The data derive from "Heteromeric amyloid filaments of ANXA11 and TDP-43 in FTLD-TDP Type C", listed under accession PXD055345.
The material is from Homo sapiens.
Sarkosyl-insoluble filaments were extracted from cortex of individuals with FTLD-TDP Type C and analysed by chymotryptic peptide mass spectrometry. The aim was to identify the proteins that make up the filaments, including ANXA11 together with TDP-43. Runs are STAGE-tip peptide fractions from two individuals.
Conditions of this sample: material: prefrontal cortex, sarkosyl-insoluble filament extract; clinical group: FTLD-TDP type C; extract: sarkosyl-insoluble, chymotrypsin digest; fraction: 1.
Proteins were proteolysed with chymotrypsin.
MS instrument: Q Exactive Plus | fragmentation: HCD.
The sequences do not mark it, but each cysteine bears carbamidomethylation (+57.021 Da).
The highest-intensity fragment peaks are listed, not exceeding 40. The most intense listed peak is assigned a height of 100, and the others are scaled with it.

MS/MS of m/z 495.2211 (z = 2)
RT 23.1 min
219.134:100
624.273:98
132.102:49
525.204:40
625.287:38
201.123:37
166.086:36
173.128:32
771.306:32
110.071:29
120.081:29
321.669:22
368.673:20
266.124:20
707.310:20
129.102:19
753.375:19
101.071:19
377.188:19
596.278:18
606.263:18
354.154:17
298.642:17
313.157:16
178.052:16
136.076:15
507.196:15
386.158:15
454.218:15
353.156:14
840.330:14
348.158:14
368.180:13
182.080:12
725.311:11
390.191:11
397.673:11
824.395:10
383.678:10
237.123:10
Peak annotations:
m/z 132.10: y(1)
m/z 219.13: y(2)
m/z 266.12: b(3)
m/z 353.16: b(4)
m/z 525.20: b(6)
m/z 624.27: b(7)
m/z 771.31: b(8)
m/z 386.16: b(8)²⁺
m/z 201.12: y(2)-H2O
m/z 348.16: y(3)-H2O
m/z 507.20: b(6)-H2O
m/z 606.26: b(7)-H2O
m/z 707.31: b(8)-CH4SO
m/z 840.33: b(9)-H2O
m/z 101.07: a(2)
m/z 596.28: a(7)
m/z 110.07: H immonium
Leading candidate: AGHSGDVM[Oxidation]SL (prob. 99%)
PTMs: oxidation on M8; Elemental formula: C39H64N12O16S; Mass error: -0.8 ppm; Intensity explained: 57%; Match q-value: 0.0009; Order not shown by the fragments: A1-H3, G5-D6